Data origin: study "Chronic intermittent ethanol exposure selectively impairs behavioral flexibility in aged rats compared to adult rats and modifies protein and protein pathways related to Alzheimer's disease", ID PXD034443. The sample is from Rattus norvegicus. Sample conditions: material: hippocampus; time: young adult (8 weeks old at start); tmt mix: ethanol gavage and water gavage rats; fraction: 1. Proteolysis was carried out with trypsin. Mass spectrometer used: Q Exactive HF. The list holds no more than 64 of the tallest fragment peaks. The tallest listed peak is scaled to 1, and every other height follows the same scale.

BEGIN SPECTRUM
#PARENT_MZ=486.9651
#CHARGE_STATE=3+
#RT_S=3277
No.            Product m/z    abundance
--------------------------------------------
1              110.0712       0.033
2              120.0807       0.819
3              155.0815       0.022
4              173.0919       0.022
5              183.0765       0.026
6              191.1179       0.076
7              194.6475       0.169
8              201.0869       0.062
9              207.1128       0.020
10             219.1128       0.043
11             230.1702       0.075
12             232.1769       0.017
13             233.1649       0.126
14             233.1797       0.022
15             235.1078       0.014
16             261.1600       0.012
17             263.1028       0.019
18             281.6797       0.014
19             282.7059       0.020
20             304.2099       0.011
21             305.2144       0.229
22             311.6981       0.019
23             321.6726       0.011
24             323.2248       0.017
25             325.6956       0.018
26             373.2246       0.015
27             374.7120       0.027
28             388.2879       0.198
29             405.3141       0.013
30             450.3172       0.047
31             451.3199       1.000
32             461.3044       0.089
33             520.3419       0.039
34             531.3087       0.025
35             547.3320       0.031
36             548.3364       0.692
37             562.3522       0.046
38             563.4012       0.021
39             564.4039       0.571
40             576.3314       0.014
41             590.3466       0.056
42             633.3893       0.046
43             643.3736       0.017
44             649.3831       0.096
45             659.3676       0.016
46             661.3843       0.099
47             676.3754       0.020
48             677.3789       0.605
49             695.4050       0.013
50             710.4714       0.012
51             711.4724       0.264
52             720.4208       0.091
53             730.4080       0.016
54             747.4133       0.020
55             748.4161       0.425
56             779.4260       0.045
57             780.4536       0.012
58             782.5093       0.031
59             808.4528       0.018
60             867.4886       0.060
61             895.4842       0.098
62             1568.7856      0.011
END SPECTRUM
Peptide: DK(tmtpro)EAFIK(tmtpro) 98%
Monoisotopic mass: 1457.8739 Da | Matched intensity: 82% | Bonds covered: 5 of 6 | Measured neutral mass: 1457.873 Da | Order taken from the database: D1-K2
Peak labels: 120.0807 -> Imm-F, 173.0919 -> int EA-CO, 183.0765 -> int EA-H2O, 191.1179 -> int AF-CO, 201.0869 -> int EA, 219.1128 -> int AF, 233.1649 -> int FI-CO, 261.1600 -> int FI, 282.7059 -> y2^2+, 305.2144 -> tag ion, 374.7120 -> b4^2+, 451.3199 -> y1, 520.3419 -> a2, 531.3087 -> b2-NH3, 548.3364 -> b2, 562.3522 -> int K(tmtpro)E, 564.4039 -> y2, 633.3893 -> int K(tmtpro)EA, 649.3831 -> a3, 659.3676 -> b3-H2O, 677.3789 -> b3, 711.4724 -> y3, 720.4208 -> a4, 730.4080 -> b4-H2O, 748.4161 -> b4, 780.4536 -> int K(tmtpro)EAF, 782.5093 -> y4, 867.4886 -> a5, 895.4842 -> b5